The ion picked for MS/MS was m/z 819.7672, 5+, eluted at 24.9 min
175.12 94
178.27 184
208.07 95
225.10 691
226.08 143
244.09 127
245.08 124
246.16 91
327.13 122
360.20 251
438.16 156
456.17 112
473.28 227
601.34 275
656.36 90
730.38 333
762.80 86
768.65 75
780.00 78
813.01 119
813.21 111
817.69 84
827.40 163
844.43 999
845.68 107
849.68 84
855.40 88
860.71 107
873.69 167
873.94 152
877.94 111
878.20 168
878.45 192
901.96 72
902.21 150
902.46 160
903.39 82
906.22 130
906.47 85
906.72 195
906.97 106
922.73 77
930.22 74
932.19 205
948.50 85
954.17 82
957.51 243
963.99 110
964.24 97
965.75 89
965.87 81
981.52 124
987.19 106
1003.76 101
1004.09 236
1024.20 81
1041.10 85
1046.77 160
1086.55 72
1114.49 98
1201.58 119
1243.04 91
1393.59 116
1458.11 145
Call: SHPENDEDREGEELKNNGESAIEQGEDEINEQLNAR
Match probability: 0.90
PTMs: none
Elemental formula: C163H256N52O72
Matched intensity: 52%
Backbone bonds with an ion: 16 of 35
Neutral mass: 4093.800 Da
Order taken from the database: S1-H2, P3-E13, L14-A21, G25-E26
Marked peaks:
844.43  y7
225.10  b2
730.38  y6
601.34  y5
360.20  y3
957.51  y8
1004.09  b27³⁺ iso1
473.28  y4
827.40  y7-NH3
1046.77  b28³⁺
226.08  int. EN-H2O
244.09  int. EN
245.08  int. DE
1201.58  y10
456.17  int. PEND
860.71  b23³⁺
1003.76  b27³⁺
175.12  y1
246.16  y2
762.80  b13²⁺
817.69  b22³⁺
903.39  b24³⁺
780.00  b21³⁺
1086.55  y9

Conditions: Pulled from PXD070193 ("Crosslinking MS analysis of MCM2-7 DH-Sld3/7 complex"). Origin (species): Saccharomyces cerevisiae. Crosslinking mass spectrometry was used to check the 3D organisation of the phosphorylated MCM2-7 double hexamer bound to Sld3-Sld7, especially the flexible Sld3/7 regions, in support of cryo-EM models. A single BS3-crosslinked preparation was digested and fractionated by size exclusion chromatography, and each fraction was analysed by LC-MS/MS, with some fractions injected twice. Conditions of this sample: run type: fraction series; material: purified MCM2-7 double hexamer-Sld3/Sld7 protein complex; treatment: BS3 crosslinking; dose: 5 mM BS3; extract: tryptic peptides, size exclusion enriched crosslinked peptides; fraction: SEC fraction 6. Digestion was done with trypsin. The spectra were recorded on Orbitrap Fusion Lumos.